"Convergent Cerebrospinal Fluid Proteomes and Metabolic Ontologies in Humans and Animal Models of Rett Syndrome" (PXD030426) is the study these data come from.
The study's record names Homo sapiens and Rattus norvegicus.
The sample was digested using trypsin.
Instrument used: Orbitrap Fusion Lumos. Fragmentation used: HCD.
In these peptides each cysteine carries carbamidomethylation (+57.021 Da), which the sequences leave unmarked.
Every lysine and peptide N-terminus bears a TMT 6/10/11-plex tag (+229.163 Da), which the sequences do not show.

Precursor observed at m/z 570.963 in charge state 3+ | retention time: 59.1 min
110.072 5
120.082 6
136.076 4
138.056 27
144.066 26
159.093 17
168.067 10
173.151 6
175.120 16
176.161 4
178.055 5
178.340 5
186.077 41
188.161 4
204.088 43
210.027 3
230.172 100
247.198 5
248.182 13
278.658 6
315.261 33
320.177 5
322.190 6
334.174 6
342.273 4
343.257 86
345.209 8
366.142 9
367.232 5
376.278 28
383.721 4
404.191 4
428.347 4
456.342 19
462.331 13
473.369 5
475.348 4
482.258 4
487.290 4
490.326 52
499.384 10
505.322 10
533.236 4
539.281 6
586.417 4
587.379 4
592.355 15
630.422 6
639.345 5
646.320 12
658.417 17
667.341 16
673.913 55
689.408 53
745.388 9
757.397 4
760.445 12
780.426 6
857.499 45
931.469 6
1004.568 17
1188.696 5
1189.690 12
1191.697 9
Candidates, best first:
#1 HN(+0.98)GQIWVLENDR | 90%
Molecular formula: C72[13C]4H116N21[15N]O23 | Bonds covered: 10 of 11 | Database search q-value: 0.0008 | Measured neutral mass: 1709.867 Da | Residues whose order the peaks leave open: N10-D11
Matched peaks: 110.072 = immonium H | 159.093 = immonium W | 175.120 = y(1) | 230.172 = intact tag | 334.174 = b(4) 2+ | 367.232 = b(1) | 404.191 = y(3) | 482.258 = b(2) | 533.236 = y(4) | 539.281 = b(3) | 639.345 = a(4) | 646.320 = y(5) | 667.341 = b(4) | 745.388 = y(6) | 780.426 = b(5) | 931.469 = y(7)